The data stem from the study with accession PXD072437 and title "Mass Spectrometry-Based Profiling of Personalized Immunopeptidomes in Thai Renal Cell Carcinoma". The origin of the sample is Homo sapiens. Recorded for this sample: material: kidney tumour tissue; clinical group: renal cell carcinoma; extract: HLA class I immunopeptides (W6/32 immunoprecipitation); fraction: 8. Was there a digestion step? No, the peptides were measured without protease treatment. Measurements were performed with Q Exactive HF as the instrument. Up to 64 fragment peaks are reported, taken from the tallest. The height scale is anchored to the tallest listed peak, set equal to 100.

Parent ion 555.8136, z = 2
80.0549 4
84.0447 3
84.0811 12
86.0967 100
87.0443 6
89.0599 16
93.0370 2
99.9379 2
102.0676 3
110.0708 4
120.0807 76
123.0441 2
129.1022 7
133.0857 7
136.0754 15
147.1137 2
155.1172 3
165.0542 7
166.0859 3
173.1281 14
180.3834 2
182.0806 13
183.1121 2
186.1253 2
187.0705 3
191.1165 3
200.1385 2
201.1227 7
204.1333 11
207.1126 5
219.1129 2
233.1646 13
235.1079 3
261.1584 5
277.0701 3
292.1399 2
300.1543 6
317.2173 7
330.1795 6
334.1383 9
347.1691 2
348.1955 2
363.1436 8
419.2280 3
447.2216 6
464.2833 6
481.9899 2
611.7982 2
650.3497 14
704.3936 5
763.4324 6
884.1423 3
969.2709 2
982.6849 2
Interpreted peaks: imm(L/I) at 86.0967, imm(F) at 120.0807, y6 at 650.3497, a2 at 173.1281, int(FI-CO) at 233.1646, imm(K-NH3) at 84.0811, y2 at 204.1333, int(GEF) at 334.1383, b2 at 201.1227, y3 at 317.2173, y1-H2O at 129.1022, y7 at 763.4324, y4 at 464.2833, int(IGE) at 300.1543, b3-H2O at 330.1795, int(FIGE) at 447.2216, int(SF-CO) at 207.1126, int(FI) at 261.1584, imm(E-H2O) at 84.0447, int(GE) at 187.0705, int(SF) at 235.1079, b2-H2O at 183.1121, y1 at 147.1137
Best hit: LSFIGEFIGK (prob. 99%)
PTMs: none | Formula: C54H83N11O14 | Mass error: +0.5 ppm | Explained intensity: 70% | Backbone bonds with an ion: 7 of 9 | Species: Homo sapiens